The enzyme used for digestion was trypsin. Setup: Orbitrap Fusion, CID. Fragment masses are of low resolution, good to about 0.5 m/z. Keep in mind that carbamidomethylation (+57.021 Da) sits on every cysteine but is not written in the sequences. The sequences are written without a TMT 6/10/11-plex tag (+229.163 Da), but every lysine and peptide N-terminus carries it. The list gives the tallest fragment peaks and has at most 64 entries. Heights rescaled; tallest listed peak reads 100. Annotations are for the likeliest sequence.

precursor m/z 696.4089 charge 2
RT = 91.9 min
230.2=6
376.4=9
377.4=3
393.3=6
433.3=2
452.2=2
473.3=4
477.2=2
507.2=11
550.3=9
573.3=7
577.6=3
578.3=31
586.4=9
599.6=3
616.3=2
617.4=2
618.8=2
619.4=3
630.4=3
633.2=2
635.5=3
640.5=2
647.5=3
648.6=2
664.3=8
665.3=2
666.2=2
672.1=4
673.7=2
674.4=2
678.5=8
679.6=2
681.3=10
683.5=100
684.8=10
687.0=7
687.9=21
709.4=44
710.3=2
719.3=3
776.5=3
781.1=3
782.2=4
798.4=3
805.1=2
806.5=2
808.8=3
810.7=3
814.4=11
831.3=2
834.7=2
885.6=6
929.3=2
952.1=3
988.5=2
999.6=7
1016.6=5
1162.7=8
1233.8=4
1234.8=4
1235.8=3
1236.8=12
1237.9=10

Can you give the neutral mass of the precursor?
The neutral mass is 1390.803 Da, from (m/z − 1.00728) × 2.

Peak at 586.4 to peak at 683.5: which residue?
Measured gap 97.1 versus residue mass 97.1: a match to proline (P).

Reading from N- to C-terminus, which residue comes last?
K, lysine.

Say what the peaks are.
376.4 [y1]; 586.4 [y3]; 683.5 [y4]; 814.4 [y5]; 393.3 [b1]; 507.2 [b2]; 578.3 [b3]; 709.4 [b4]; 806.5 [b5]; 1016.6 [b7]; 550.3 [a3]; 681.3 [a4]; 377.4 [y1 iso1]; 710.3 [b4 iso1]

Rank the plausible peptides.
YNAMPPLK
P(correct): 99%